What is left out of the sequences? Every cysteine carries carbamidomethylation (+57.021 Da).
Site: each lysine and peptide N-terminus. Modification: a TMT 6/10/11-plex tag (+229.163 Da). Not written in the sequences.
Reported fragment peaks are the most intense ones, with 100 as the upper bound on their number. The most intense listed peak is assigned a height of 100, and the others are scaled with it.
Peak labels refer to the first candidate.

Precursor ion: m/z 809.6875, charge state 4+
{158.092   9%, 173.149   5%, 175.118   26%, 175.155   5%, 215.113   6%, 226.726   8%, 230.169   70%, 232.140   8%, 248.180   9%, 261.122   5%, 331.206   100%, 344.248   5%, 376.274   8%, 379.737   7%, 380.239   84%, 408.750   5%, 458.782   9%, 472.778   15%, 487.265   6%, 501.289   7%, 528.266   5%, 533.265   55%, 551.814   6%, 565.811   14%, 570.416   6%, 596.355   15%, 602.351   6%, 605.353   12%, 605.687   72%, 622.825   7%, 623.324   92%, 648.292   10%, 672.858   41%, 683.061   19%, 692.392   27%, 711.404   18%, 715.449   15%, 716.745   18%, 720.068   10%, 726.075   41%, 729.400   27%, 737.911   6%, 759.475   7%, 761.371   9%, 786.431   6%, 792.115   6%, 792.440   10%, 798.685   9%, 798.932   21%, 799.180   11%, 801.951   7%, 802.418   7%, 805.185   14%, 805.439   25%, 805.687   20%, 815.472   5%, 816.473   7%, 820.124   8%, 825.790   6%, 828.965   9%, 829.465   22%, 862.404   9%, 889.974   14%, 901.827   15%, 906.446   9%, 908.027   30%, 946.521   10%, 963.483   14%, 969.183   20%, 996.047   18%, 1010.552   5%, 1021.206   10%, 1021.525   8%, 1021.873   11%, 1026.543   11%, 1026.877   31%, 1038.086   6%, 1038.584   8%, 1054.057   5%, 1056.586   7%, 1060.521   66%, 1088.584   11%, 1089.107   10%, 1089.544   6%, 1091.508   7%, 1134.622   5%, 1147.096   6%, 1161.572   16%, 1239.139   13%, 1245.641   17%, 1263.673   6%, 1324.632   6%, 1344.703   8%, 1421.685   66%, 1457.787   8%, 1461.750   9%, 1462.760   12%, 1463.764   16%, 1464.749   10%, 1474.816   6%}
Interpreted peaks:
| m/z | ion |
|---|---|
| 175.12 | y1 +R |
| 232.14 | y2 +G |
| 331.21 | y3 +V |
| 533.27 | y5 +SD |
| 648.29 | y6 +D |
| 761.37 | y7 +L |
| 1060.52 | y10 +PTT |
| 1161.57 | y11 +T |
| 1324.63 | y12 +Y |
| 1421.69 | y13 +P |
| 889.97 | y14^2+ +K |
| 946.52 | y15^2+ +I |
| 996.05 | y16^2+ +V |
| 1239.14 | y21^2+ |
| 759.48 | b3 +GKD |
| 380.24 | b3^2+ |
| 408.75 | b4^2+ +G |
| 472.78 | b5^2+ +Q |
| 501.29 | b6^2+ +G |
| 565.81 | b7^2+ +E |
| 1245.64 | b8 +D |
| 623.32 | b8^2+ |
| 1344.70 | b9 +V |
| 672.86 | b9^2+ |
| 1457.79 | b10 +I |
| 729.40 | b10^2+ |
| 908.03 | b11^2+ +K |
| 605.69 | b11^3+ |
| 1038.09 | b13^2+ +PY |
| 692.39 | b13^3+ |
| 726.08 | b14^3+ +T |
| 792.12 | b16^3+ +PT |
| 825.79 | b17^3+ +T |
| 901.83 | b19^3+ +LD |
| 969.18 | b21^3+ +SD |
| 1021.21 | b23^3+ +VG |
| 158.09 | y1-NH3 |
| 215.11 | y2-NH3 |
| 805.19 | parent-H2O^4+ |
| 261.12 | PY internal |
| 528.27 | PTTLD internal |
| 570.42 | VIK internal |
| 230.17 | whole tag |
| 792.44 | b16^3+ isotope |
| 805.44 | parent-H2O^4+ isotope |
| 805.69 | parent-H2O^4+ 2nd isotope |
| 1021.53 | b23^3+ isotope |
| 1021.87 | b23^3+ 2nd isotope |
| 1038.58 | b13^2+ isotope |
Rank 1: GKDGQGEDVIKPYTPTTLDSDVGR, confident, 99%
Modifications: only the fixed ones | Formula: C132[13C]12H234N33[15N]3O47 | Mass error: -4.1 ppm | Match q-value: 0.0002 | Residues the ladder does not order: G1-D3, P15-T16, S20-D21

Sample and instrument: Sample: Arabidopsis thaliana. Recorded for this sample: material: whole seedlings. Enzyme used for proteolysis: trypsin. The measurements used Q Exactive as the mass spectrometer and HCD for fragmentation.